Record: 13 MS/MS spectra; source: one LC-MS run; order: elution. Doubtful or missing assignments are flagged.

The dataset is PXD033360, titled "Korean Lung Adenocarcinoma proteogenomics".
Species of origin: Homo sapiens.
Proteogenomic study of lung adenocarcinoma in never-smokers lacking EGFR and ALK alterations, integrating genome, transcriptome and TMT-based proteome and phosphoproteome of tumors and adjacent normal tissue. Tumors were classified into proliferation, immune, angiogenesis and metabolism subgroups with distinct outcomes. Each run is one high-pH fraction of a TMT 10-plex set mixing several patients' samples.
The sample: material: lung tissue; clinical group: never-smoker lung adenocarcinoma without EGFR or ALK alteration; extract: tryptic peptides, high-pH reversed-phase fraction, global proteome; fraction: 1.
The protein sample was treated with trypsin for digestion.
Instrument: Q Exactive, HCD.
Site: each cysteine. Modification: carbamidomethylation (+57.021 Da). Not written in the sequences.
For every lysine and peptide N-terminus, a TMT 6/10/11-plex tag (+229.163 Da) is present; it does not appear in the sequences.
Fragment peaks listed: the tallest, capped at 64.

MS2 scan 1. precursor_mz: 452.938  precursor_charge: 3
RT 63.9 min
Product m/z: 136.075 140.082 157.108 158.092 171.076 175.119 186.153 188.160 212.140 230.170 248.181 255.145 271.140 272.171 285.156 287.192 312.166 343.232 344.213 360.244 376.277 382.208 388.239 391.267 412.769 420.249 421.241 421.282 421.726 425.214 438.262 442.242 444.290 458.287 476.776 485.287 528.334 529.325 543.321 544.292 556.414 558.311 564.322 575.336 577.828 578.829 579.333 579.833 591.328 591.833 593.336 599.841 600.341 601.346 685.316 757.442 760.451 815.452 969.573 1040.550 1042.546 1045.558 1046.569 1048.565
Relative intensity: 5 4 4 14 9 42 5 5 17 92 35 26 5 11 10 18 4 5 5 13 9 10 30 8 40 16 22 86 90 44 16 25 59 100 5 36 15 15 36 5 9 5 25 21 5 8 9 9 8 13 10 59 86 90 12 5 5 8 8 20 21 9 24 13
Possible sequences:
1. GTP[+15.9949]GKP[+15.9949]GPR [medium]
Peak labels: y1-H2O 157.108, y1-NH3 158.092, y1 175.119, cleaved tag 230.170, y2-NH3 255.145, y2 272.171, b1 287.192, y3-NH3 312.166, a2 360.244, b2 388.239, y6-NH3(2+) 420.249, y4-NH3 425.214, y4 442.242, b5(2+) 458.287, y7-NH3(2+) 476.776, y7(2+) 485.287, int P[+15.9949]GK 528.334, b7(2+) 543.321, b4 558.311, y7 969.573

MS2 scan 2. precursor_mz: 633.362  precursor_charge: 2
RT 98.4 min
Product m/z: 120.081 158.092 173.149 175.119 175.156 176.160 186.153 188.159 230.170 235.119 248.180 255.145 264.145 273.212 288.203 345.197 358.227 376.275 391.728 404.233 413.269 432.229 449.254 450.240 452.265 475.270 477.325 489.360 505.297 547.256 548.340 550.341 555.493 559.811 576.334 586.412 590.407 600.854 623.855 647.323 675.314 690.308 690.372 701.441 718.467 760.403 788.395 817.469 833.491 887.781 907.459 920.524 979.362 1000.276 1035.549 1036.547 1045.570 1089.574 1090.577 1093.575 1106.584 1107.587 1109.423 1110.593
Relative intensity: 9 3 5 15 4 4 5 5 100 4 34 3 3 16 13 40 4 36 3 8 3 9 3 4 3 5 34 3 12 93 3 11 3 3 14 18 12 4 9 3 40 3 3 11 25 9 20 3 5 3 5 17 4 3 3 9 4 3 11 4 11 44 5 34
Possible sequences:
1. DSDQLTK with an M+1 precursor [high]
Peak labels: cleaved tag 230.170, b1 345.197, y1 376.275, a2 404.233, b2 432.229, y2 477.325, b3 547.256, y3 590.407, parent-H2O(2+) 623.855, a4 647.323, b4 675.314, y4-NH3 701.441, y4 718.467, a5 760.403, b5 788.395, y5 833.491, y6 920.524

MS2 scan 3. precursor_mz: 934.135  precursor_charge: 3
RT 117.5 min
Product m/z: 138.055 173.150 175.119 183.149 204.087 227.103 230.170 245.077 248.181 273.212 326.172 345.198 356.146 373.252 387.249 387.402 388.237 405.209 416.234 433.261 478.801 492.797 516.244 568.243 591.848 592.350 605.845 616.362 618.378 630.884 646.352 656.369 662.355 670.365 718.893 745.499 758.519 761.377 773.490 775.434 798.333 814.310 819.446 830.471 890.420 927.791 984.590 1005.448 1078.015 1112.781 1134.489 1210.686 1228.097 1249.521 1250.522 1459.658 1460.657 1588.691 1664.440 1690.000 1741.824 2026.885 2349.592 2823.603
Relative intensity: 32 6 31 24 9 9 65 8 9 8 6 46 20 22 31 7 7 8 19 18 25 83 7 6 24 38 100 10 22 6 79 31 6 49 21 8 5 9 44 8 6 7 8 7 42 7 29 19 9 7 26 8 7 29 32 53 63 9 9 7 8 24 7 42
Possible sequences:
1. DAKPNPEEPIDEDEDIQTER with an M+2 precursor [high]
Peak labels: y1 175.119, int PE 227.103, cleaved tag 230.170, int DE 245.077, int PID 326.172, b1 345.198, int PEE 356.146, b3(2+) 387.249, a2 388.237, y3 405.209, b2 416.234, b5(2+) 492.797, y4-NH3 516.244, b7(2+) 605.845, y5 646.352, b8(2+) 670.365, b9(2+) 718.893, a3 745.499, y6 761.377, b3 773.490, b10(2+) 775.434, y7 890.420, parent-NH3(3+) 927.791, b5 984.590, y8 1005.448, y9 1134.489, b7 1210.686, y10 1249.521, y10+i 1250.522, y12 1459.658, y12+i 1460.657, y13 1588.691

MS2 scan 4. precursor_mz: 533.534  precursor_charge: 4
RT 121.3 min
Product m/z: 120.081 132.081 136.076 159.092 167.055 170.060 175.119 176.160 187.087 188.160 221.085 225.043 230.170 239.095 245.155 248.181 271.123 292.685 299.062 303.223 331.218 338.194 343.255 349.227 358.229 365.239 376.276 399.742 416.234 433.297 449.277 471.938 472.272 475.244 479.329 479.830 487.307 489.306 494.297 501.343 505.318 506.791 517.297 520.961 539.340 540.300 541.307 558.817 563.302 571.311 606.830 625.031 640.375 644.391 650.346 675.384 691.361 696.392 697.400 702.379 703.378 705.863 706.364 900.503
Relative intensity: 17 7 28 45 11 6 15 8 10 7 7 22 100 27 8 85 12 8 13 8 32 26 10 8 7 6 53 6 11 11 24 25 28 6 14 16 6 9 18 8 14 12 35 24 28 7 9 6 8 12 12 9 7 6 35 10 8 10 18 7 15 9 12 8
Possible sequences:
1. TWWQSAEDVHREK with an M+1 precursor [high]
Peak labels: imm(W) 159.092, cleaved tag 230.170, a1 303.223, b1 331.218, y6(3+) 338.194, y1 376.276, y4(2+) 399.742, y5(2+) 449.277, y2-H2O 487.307, a2 489.306, y2 505.318, y6(2+) 506.791, b2 517.297, y7(2+) 571.311, y8(2+) 606.830, y3-NH3 644.391, y9(2+) 650.346, a3 675.384, b3 703.378, y10-NH3(2+) 705.863, y10-NH3(2+)+i 706.364

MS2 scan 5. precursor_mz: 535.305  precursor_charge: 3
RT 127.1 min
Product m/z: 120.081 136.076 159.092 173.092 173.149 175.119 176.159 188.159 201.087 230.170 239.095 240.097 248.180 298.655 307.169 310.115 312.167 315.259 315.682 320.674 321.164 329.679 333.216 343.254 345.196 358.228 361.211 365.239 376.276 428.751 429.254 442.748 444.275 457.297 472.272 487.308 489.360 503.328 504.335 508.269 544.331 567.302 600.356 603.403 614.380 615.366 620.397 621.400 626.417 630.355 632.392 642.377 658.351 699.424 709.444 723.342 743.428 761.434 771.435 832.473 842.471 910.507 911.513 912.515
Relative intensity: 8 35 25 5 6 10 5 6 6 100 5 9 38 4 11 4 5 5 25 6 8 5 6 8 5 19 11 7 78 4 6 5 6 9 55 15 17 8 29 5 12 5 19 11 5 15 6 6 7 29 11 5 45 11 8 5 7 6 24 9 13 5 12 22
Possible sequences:
1. QNWLAEQQK with an M+1 precursor [high]
Peak labels: imm(W) 159.092, int AE-CO 173.092, int AE 201.087, cleaved tag 230.170, b1 358.228, y1 376.276, a2 444.275, b2 472.272, y2-NH3 487.308, y2 504.335, y3-H2O 614.380, y3-NH3 615.366, a3 630.355, y3 632.392, b3 658.351, y4-H2O 743.428, y4 761.434, b4 771.435, y5 832.473, b5 842.471

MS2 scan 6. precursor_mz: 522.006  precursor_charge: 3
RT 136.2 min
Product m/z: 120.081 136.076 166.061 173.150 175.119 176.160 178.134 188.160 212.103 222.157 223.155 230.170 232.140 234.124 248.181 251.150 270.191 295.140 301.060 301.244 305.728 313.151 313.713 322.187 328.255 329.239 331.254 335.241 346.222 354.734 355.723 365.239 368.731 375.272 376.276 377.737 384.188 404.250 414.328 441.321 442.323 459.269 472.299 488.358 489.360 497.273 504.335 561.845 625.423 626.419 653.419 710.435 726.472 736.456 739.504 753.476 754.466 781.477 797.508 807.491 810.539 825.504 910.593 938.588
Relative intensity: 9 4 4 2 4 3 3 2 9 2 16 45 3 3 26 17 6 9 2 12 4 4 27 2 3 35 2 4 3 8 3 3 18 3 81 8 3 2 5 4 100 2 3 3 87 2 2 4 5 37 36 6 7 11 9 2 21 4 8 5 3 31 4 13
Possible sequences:
1. VLPNTALHLK [high]
Peptide ends: one end was not made by the enzyme
Peak labels: int PN 212.103, int LH-CO 223.155, cleaved tag 230.170, int LH 251.150, int PNT-H2O 295.140, a1 301.244, int PNT 313.151, y3(2+) 313.713, int ALH 322.187, b1 329.239, y1 376.276, int PNTA 384.188, a2 414.328, b2 442.323, y2 489.360, int PNTAL 497.273, y8(2+) 561.845, a4 625.423, y3 626.419, b4 653.419, a5 726.472, b5-H2O 736.456, y4 739.504, b5 754.466, a6 797.508, b6-H2O 807.491, y5 810.539, b6 825.504, a7 910.593, b7 938.588

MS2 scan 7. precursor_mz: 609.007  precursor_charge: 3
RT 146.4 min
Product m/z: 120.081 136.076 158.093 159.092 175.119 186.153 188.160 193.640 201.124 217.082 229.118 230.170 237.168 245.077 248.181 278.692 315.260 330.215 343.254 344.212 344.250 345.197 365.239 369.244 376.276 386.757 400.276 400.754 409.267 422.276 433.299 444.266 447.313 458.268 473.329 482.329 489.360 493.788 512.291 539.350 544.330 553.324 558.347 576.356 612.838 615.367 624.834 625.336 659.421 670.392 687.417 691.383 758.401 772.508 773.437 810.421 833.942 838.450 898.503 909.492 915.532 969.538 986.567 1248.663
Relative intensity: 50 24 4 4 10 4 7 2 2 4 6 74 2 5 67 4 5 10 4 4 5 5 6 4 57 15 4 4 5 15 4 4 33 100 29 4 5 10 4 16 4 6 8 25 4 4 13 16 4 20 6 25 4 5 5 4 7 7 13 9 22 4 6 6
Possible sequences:
1. RLGMIDAFDEAK with an M+1 precursor [high]
Peak labels: imm(F) 120.081, b1(2+) 193.640, int ID-CO 201.124, int DE-CO 217.082, int ID 229.118, cleaved tag 230.170, int DE 245.077, b3(2+) 278.692, b4(2+) 344.212, y1 376.276, b5(2+) 400.754, y2 447.313, b6(2+) 458.268, b2-NH3 482.329, b7(2+) 493.788, b3-NH3 539.350, y3-H2O 558.347, y3 576.356, b9(2+) 624.834, b9(2+)+i 625.336, a4 659.421, b4-NH3 670.392, b4 687.417, y4 691.383, y5 838.450, b6-NH3 898.503, y6 909.492, b6 915.532, b7-NH3 969.538, b7 986.567, b9 1248.663

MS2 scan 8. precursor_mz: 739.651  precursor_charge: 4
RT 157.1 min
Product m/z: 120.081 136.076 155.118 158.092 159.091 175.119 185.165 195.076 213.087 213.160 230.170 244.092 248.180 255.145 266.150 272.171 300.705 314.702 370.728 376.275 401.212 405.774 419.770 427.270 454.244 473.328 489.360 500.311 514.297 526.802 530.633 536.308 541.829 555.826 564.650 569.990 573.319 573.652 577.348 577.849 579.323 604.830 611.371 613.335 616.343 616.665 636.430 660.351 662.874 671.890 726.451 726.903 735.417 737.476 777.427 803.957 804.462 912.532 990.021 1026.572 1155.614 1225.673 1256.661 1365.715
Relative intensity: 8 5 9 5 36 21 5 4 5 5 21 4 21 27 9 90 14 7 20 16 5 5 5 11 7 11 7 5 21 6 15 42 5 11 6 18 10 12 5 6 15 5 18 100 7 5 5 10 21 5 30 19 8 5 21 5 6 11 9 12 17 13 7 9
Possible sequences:
1. LREPLSGQDVQM[+15.9949]VTENWLVLEPR with an M+1 precursor [fairly high]
Peak labels: y1-NH3 158.092, imm(W) 159.091, y1 175.119, int LV-CO 185.165, int LV 213.160, cleaved tag 230.170, int QD 244.092, y2-NH3 255.145, y2 272.171, b3(2+) 314.702, y3 401.212, b5(2+) 419.770, y4 514.297, b8(2+) 555.826, b9-NH3(2+) 604.830, b3-NH3 611.371, b9(2+) 613.335, b10(2+) 662.874, y6 726.451, b11(2+) 726.903, y7 912.532, y8 1026.572, y9 1155.614, b9 1225.673, y10 1256.661

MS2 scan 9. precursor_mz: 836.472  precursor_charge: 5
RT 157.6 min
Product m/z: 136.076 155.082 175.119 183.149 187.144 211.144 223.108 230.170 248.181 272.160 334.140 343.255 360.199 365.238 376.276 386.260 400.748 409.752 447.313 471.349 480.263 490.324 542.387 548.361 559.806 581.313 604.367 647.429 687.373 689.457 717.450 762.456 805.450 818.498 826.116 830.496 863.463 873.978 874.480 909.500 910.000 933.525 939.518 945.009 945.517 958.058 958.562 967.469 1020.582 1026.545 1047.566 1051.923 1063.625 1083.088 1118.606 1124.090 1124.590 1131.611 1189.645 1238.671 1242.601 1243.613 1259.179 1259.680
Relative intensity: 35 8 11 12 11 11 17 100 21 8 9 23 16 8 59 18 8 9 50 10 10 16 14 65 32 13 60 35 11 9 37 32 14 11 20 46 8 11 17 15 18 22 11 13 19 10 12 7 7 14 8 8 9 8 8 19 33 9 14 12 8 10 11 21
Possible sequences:
1. IFNITDNAAIKPGTPLYAAHFRPGQYVDVTAK with an M+2 precursor [high]
Peak labels: imm(Y) 136.076, int PG 155.082, int PL-CO 183.149, int PL 211.144, cleaved tag 230.170, int VTA 272.160, b1 343.255, y1 376.276, y2 447.313, int IK 471.349, b2 490.324, int AIK 542.387, y3 548.361, b3 604.367, y4 647.429, a4 689.457, b4 717.450, y5 762.456, y12(2+) 805.450, b5 818.498, b11(2+) 830.496, y13(2+) 873.978, y13(2+)+i 874.480, y14(2+) 909.500, y14(2+)+i 910.000, b6 933.525, y15(2+) 945.009, y15(2+)+i 945.517, b14(2+) 958.058, b14(2+)+i 958.562, y16(2+) 1026.545, b7 1047.566, y17(2+) 1083.088, b8 1118.606, y18(2+) 1131.611, b9 1189.645, y21(2+) 1259.179, y21(2+)+i 1259.680

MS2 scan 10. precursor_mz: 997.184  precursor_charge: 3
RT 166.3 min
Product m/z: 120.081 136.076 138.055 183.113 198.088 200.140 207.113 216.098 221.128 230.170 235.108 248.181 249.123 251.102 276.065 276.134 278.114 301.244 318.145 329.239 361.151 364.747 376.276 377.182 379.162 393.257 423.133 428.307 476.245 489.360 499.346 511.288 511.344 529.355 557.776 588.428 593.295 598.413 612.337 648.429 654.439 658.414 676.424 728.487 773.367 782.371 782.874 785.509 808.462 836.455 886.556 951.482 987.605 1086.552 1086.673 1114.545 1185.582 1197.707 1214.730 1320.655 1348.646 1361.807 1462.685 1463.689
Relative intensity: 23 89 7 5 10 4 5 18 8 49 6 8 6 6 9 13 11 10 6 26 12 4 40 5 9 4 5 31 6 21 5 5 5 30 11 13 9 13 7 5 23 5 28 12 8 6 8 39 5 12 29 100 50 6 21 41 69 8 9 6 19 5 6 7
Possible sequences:
1. VVTFCDYAYNTFQVTTGGM[+15.9949]VLK with an M+1 precursor [high]
Peak labels: imm(F) 120.081, imm(Y) 136.076, int NT-H2O 198.088, int YA-CO 207.113, int NT 216.098, int TF-CO 221.128, cleaved tag 230.170, int YA 235.108, int TF 249.123, int CD 276.065, int FQ 276.134, int YN 278.114, a1 301.244, b1 329.239, int YNT-H2O 361.151, y1 376.276, int TFQ 377.182, int YNT 379.162, int FCD 423.133, b2 428.307, y2 489.360, b3-H2O 511.344, b3 529.355, y3 588.428, a4 648.429, b4-H2O 658.414, b4 676.424, y5-CH4SO 728.487, y6-CH4SO 785.509, a5 808.462, b5 836.455, y7-CH4SO 886.556, b6 951.482, y8-CH4SO 987.605, a7 1086.552, y9-CH4SO 1086.673, b7 1114.545, b8 1185.582, y10-CH4SO 1214.730, a9 1320.655, b9 1348.646, y11-CH4SO 1361.807, b10 1462.685, b10+i 1463.689

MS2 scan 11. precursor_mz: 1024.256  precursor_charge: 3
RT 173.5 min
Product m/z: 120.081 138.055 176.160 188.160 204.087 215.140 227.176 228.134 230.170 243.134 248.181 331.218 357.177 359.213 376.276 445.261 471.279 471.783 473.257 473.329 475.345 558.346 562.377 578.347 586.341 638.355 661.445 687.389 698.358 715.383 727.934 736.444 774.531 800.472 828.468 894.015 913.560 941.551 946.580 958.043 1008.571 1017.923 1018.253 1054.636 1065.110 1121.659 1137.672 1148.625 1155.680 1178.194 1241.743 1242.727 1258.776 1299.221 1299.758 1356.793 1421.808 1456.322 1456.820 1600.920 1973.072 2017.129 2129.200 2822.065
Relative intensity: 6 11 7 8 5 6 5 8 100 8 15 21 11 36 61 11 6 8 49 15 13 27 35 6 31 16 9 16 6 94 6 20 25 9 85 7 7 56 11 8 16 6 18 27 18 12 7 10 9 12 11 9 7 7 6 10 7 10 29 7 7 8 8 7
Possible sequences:
1. ENLELILTQSVENVGVRGDLVSVK with an M+1 precursor [high]
Peak labels: int LT 215.140, int LI 227.176, int NL 228.134, cleaved tag 230.170, int LE 243.134, a1 331.218, int NLE 357.177, b1 359.213, y1 376.276, a2 445.261, b2 473.257, y2 475.345, a3 558.346, y3 562.377, b3 586.341, y4 661.445, a4 687.389, b4-NH3 698.358, b4 715.383, y12-NH3(2+) 727.934, y12(2+) 736.444, y5 774.531, a5 800.472, b5 828.468, y15(2+) 894.015, a6 913.560, b6 941.551, y7 946.580, y16(2+) 958.043, y17(2+) 1008.571, parent-H2O(3+) 1017.923, parent-NH3(3+) 1018.253, b7 1054.636, y18(2+) 1065.110, y19(2+) 1121.659, b8-H2O 1137.672, b19(2+) 1148.625, b8 1155.680, y20(2+) 1178.194, y10-NH3 1241.743, y21(2+) 1242.727, y10 1258.776, y13 1600.920, y18 2129.200

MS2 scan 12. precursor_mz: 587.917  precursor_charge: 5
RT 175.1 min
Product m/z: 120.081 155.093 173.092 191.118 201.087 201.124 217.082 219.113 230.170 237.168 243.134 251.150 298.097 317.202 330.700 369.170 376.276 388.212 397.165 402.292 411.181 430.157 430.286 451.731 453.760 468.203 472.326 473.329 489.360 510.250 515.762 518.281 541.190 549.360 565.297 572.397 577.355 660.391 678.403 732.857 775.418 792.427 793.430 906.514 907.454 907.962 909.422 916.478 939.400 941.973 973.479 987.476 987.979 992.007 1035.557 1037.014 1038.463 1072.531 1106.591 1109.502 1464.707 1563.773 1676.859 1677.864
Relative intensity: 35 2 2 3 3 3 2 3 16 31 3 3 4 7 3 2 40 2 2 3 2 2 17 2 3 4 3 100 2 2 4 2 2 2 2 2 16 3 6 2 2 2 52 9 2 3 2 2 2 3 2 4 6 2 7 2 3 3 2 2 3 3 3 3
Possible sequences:
1. SLFTDLEAENDVLHCVAFAVPK with an M+2 precursor [high]
Peak labels: imm(F) 120.081, int EA-CO 173.092, int AF-CO 191.118, int EA 201.087, int TD 217.082, int AF 219.113, cleaved tag 230.170, y2(2+) 237.168, int LE 243.134, int LH 251.150, int HC 298.097, b1 317.202, y1 376.276, int HCV 397.165, a2 402.292, int LHC 411.181, int AEND 430.157, b2 430.286, int HCVA 468.203, y2 473.329, int VLHC 510.250, a3 549.360, y3 572.397, b3 577.355, b4-H2O 660.391, b4 678.403, b5-H2O 775.418, b5 793.430, b6 906.514, b15(2+) 987.476, b15(2+)+i 987.979, b7 1035.557, b16(2+) 1037.014, b17(2+) 1072.531, b8 1106.591, b11 1464.707, b12 1563.773, b13 1676.859, b13+i 1677.864

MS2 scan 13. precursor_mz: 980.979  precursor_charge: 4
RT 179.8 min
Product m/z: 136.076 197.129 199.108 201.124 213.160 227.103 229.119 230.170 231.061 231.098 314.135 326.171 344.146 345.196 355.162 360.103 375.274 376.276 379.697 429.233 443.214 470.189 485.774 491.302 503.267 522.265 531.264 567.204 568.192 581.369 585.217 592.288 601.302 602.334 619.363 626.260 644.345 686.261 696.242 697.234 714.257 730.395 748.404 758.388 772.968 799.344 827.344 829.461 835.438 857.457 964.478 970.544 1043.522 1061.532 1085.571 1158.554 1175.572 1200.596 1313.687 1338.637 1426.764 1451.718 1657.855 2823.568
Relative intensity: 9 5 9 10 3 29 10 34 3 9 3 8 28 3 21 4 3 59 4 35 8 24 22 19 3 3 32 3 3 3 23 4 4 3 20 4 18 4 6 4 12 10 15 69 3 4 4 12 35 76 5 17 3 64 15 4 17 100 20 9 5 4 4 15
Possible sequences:
1. DGELNVLDDILTEVPEQDDELYNPESEQDK with an M+1 precursor [high]
Peak labels: imm(Y) 136.076, int VP 197.129, int PE-CO 199.108, int LD-CO 201.124, int VL 213.160, int PE 227.103, int LD 229.119, cleaved tag 230.170, int DD 231.061, int TE 231.098, int PES 314.135, int EVP 326.171, int LDD 344.146, b1 345.196, int PEQ 355.162, int DDE 360.103, y1 376.276, int VLDD 443.214, int PEQD 470.189, y2 491.302, a3 503.267, y7-H2O(2+) 522.265, b3 531.264, int PEQDD 585.217, y3-NH3 602.334, y3 619.363, b4 644.345, int PESEQD 686.261, int PEQDDE 714.257, y4-H2O 730.395, y4 748.404, b5 758.388, a6 829.461, y5 835.438, b6 857.457, y6 964.478, b7 970.544, y7-H2O 1043.522, y7 1061.532, b8 1085.571, y8-NH3 1158.554, y8 1175.572, b9 1200.596, b10 1313.687, y9 1338.637, b11 1426.764, y10 1451.718